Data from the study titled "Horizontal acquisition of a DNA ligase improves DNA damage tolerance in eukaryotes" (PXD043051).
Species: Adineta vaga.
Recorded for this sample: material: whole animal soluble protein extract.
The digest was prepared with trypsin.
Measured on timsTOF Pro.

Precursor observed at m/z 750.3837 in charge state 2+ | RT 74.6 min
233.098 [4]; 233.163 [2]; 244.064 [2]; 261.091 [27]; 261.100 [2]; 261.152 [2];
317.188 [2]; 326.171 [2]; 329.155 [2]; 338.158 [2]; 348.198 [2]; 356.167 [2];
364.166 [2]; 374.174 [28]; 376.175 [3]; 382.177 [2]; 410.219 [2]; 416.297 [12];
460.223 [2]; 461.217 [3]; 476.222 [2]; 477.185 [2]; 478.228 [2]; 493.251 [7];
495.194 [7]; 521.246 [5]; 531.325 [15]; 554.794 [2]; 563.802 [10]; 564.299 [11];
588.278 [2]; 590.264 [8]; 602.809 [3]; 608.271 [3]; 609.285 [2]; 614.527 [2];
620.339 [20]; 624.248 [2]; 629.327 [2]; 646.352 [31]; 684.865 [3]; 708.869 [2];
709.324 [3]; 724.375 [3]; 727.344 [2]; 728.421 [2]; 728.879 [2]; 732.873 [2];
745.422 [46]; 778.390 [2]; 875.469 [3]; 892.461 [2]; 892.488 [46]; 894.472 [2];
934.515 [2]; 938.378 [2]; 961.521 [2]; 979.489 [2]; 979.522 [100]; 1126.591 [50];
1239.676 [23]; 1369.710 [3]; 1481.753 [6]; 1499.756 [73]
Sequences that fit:
- MELFSFVDDIKR	0.99
Modified residues: none | Chemical formula: C68H106N16O20S | Matched intensity: 86% | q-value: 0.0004 | Order taken from the database: I10-R12
Identified fragments:
233.098  a2
261.091  b2
356.167  b3-H2O
364.166  FSF-H2O internal
374.174  b3
382.177  FSF internal
416.297  y3
493.251  a4
521.246  b4
531.325  y4
554.794  y9-H2O(2+)
563.802  y9(2+)
564.299  y9(2+) M+1
590.264  b5-H2O
608.271  b5
620.339  y10(2+)
629.327  y5-NH3
646.352  y5
684.865  y11(2+)
745.422  y6
875.469  y7-NH3
892.488  y7
961.521  y8-H2O
979.522  y8
1126.591  y9
1239.676  y10
1499.756  precursor